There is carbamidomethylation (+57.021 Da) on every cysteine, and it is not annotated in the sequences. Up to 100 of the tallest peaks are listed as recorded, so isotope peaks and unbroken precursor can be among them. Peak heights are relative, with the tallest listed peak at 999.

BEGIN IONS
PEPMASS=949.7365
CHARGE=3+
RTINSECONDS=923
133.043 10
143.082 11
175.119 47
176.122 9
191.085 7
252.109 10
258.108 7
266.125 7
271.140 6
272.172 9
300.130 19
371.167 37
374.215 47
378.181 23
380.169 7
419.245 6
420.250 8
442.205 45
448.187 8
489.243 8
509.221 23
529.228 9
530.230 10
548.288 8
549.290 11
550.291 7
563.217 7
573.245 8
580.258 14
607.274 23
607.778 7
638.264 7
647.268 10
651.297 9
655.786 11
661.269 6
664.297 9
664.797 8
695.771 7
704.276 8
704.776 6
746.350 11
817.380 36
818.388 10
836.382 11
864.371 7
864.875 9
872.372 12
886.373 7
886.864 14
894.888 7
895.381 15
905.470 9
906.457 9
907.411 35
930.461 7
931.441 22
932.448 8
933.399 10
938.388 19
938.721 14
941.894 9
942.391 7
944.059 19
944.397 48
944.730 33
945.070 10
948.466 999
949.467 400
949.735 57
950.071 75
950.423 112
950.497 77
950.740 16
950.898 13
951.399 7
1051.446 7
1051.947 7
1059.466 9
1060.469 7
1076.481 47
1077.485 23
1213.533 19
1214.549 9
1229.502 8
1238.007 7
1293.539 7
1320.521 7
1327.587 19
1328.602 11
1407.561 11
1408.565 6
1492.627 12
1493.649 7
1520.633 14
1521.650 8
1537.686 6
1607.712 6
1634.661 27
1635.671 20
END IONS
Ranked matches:
  SMCQGNRDENQSINHQMAQEDAQR [99%]
PTMs: only the fixed ones
Molecular formula: C108H175N41O44S3
Calculated mass: 2846.1879 Da
Bonds covered: 10 of 23
Measured neutral mass: 2846.188 Da
Order not shown by the fragments: S1-Q11, Q16-M17, Q19-E20, A22-Q23
Ions assigned:
175.119 y1+
374.215 y3+
489.243 y4+
746.350 y6+
817.380 y7+
1076.481 y9+
1213.533 y10+
607.274 y10++
1327.587 y11+
664.297 y11++
1320.521 b11+
1407.561 b12+
704.276 b12++
1520.633 b13+
1634.661 b14+
886.373 b15++
1051.446 b18++
1059.466 y9-NH3+
530.230 y9-NH3++
655.786 y11-NH3++
695.771 b12-NH3++
941.894 b16-NH3++
191.085 a2+
1492.627 a13+
944.059 precursor-NH3+++
949.735 precursor+++
300.130 int QGN
380.169 int NHQ
133.043 imm C(cam)
176.122 y1+ M+1
607.778 y10++ M+1
664.797 y11++ M+1
704.776 b12++ M+1
818.388 y7+ M+1
942.391 b16-NH3++ M+1
944.397 precursor-NH3+++ M+1
944.730 precursor-NH3+++ M+2
945.070 precursor-NH3+++ M+3
950.071 precursor+++ M+1
1051.947 b18++ M+1
1060.469 y9-NH3+ M+1
1077.485 y9+ M+1
1408.565 b12+ M+1
1635.671 b14+ M+1

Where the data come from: The sample is from Homo sapiens. The sample: clinical group: histologically normal; time: adult; material: monocytes; extract: basic reversed-phase peptide fractionation; method: basic reversed-phase fractionation, LTQ Orbitrap Elite; fraction: 10. The spectra were recorded with HCD fragmentation.